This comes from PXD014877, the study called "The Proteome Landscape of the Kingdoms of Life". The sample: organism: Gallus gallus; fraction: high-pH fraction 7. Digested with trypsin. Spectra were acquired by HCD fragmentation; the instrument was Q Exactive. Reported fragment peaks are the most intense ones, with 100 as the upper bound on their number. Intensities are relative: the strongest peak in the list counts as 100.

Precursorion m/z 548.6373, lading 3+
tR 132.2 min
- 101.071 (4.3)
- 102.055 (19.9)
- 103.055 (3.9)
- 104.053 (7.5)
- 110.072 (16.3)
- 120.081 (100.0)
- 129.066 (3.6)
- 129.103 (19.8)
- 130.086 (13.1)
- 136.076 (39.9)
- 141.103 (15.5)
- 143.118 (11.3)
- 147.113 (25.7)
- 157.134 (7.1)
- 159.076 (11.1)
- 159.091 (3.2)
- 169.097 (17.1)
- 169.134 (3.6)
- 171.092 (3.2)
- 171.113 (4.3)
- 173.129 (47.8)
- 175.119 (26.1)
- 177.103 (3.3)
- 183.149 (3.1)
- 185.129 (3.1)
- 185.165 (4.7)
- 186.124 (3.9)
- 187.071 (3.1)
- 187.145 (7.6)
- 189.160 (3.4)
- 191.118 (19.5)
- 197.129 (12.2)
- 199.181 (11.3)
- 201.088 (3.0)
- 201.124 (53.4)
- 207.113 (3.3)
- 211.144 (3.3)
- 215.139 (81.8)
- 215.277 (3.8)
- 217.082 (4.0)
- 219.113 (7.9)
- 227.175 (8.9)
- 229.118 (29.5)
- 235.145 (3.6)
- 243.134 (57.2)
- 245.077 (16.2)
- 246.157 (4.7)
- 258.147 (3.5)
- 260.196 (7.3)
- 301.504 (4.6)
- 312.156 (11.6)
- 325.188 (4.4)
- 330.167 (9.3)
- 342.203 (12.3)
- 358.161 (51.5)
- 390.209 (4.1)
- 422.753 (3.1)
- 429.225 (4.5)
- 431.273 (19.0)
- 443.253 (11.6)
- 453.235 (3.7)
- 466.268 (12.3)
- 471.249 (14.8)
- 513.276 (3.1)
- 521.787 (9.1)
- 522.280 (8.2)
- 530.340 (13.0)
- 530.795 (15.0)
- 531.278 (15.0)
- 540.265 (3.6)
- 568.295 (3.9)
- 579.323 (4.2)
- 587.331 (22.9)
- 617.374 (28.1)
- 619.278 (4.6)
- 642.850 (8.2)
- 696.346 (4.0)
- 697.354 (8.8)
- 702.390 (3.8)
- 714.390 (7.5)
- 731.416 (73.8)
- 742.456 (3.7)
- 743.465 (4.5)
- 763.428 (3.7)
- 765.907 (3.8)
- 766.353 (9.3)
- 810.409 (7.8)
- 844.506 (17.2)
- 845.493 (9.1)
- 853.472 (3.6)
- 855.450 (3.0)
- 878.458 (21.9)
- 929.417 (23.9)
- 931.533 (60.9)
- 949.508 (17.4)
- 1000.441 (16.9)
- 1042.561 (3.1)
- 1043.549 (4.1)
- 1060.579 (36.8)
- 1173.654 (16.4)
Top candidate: LEDILESINSVK(+57.02)AR
Assignment confidence: high, 90%
Close rivals: none
Modifications: carbamidomethylation on K12; Cleavages seen: 13 of 13; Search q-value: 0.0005; Taxon: Gallus gallus; Measured neutral mass: 1642.890 Da; Order taken from the database: none
Interpreted peaks:
| m/z | ion |
|---|---|
| 175.119 | y1 |
| 246.157 | y2 |
| 431.273 | y3 |
| 530.340 | y4 |
| 617.374 | y5 |
| 731.416 | y6 |
| 844.506 | y7 |
| 422.753 | y7(2+) |
| 931.533 | y8 |
| 466.268 | y8(2+) |
| 1060.579 | y9 |
| 530.795 | y9(2+) |
| 1173.654 | y10 |
| 587.331 | y10(2+) |
| 765.907 | y13(2+) |
| 243.134 | b2 |
| 358.161 | b3 |
| 471.249 | b4 |
| 714.390 | y6-NH3 |
| 1042.561 | y9-H2O |
| 1043.549 | y9-NH3 |
| 521.787 | y9-H2O(2+) |
| 522.280 | y9-NH3(2+) |
| 453.235 | b4-H2O |
| 215.139 | a2 |
| 330.167 | a3 |
| 443.253 | a4 |
| 173.129 | int. SI-CO |
| 199.181 | int. IL-CO |
| 201.124 | int. SI |
| 217.082 | int. ES |
| 227.175 | int. IL |
| 229.118 | int. DI |
| 245.077 | int. ED |
| 342.203 | int. DIL |
| 102.055 | imm(E) |